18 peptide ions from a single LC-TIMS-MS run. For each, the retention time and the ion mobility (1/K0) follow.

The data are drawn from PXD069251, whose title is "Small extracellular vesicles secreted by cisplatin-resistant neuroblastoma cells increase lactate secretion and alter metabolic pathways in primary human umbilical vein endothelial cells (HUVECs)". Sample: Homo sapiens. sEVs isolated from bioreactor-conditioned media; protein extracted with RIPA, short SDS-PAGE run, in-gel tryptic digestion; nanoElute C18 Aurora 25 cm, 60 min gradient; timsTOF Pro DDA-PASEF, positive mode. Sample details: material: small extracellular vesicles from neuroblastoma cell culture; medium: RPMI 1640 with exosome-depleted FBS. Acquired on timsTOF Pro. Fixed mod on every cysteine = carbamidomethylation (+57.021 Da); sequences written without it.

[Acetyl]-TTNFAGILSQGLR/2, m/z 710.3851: 48.2 min, 1/K0 0.973
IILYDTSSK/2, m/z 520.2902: 22.2 min, 1/K0 0.845
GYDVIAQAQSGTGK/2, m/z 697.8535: 21.6 min, 1/K0 0.959
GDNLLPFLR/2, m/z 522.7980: 44.3 min, 1/K0 0.845
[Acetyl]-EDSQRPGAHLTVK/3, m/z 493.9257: 11.9 min, 1/K0 0.780
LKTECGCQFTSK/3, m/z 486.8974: 11.2 min, 1/K0 0.764
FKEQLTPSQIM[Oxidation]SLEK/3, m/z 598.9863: 27.9 min, 1/K0 0.833
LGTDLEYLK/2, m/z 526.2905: 29.9 min, 1/K0 0.870
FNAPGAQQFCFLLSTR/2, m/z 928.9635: 47.3 min, 1/K0 1.117
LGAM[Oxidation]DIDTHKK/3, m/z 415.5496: 9.6 min, 1/K0 0.710
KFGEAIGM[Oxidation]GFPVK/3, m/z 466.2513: 27.2 min, 1/K0 0.812
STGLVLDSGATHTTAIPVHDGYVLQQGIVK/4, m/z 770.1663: 37.3 min, 1/K0 1.001
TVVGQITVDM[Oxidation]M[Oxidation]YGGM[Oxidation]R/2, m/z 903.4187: 27.1 min, 1/K0 1.076
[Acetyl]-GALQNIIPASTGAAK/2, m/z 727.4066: 32.6 min, 1/K0 0.983
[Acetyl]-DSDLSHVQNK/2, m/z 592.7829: 11.1 min, 1/K0 0.898
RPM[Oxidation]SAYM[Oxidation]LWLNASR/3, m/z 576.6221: 30.5 min, 1/K0 0.812
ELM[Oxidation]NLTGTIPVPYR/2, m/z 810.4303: 38.8 min, 1/K0 1.042
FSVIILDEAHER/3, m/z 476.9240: 33.7 min, 1/K0 0.804